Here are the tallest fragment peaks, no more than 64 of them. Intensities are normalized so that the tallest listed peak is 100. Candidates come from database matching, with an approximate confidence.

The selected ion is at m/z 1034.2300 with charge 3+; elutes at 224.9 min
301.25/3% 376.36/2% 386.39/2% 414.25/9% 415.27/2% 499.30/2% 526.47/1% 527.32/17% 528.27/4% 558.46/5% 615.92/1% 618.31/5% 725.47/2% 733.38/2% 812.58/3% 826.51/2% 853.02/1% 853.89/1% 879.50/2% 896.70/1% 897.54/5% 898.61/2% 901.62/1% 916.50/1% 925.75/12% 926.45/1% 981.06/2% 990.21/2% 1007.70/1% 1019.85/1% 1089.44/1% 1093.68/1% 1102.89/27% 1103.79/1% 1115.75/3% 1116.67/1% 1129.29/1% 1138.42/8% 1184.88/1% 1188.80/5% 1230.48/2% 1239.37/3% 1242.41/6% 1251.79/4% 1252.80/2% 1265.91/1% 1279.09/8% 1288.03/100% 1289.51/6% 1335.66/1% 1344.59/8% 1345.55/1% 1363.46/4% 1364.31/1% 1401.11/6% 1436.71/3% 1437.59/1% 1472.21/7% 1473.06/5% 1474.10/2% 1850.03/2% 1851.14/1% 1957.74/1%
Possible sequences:
1. [TMT6plex]-ALIPTTAPQEPETYEDIIRDIEK[TMT6plex] - 99%
Modifications: a TMT 6/10/11-plex tag on the N-terminus and a TMT 6/10/11-plex tag on K23 | Formula: C133[13C]8H228N30[15N]2O45 | Monoisotopic mass: 3099.6745 Da | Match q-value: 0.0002 | Measured neutral mass: 3099.668 Da | Residues whose order the peaks leave open: P8-E10, P11-E12, T13-D16, I17-R19, I21-E22
Ions assigned:
1288.03 → y20^2
1102.89 → y16^2
527.32 → b3
925.75 → y13^2
414.25 → b2
1279.09 → y20-17^2 or y20-18^2
1138.42 → y17^2
1344.59 → y21^2
1242.41 → b20^2
1401.11 → y22^2
558.46 → y7^2
618.31 → y3
1188.80 → y18^2
897.54 → b7
528.27 → b3 isotope
1251.79 → b10
1363.46 → b22^2
812.58 → y11^2
1239.37 → y19^2
301.25 → b1
1115.75 → y7
499.30 → a3
1252.80 → b10 isotope
725.47 → b5
376.36 → y1
733.38 → y4
1850.03 → y13
898.61 → b7 isotope
415.27 → b2 isotope
1851.14 → y13 isotope
1116.67 → y7 isotope

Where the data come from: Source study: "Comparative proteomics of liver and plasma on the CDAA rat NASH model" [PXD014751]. The sample is from Rattus norvegicus. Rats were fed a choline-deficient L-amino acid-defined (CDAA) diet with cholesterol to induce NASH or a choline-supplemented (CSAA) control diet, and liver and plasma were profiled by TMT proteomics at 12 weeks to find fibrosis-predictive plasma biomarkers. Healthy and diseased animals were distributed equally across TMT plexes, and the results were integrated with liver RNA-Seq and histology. Conditions of this sample: strain: Han Wistar (RjHan:WI); time: 12 weeks on diet; diet: CDAA and CSAA animals mixed in one TMT plex. Proteolysis was carried out with trypsin. The mass spectrometer used was Orbitrap Fusion Lumos, with CID as the fragmentation method. Fragment m/z values are accurate only to about 0.5.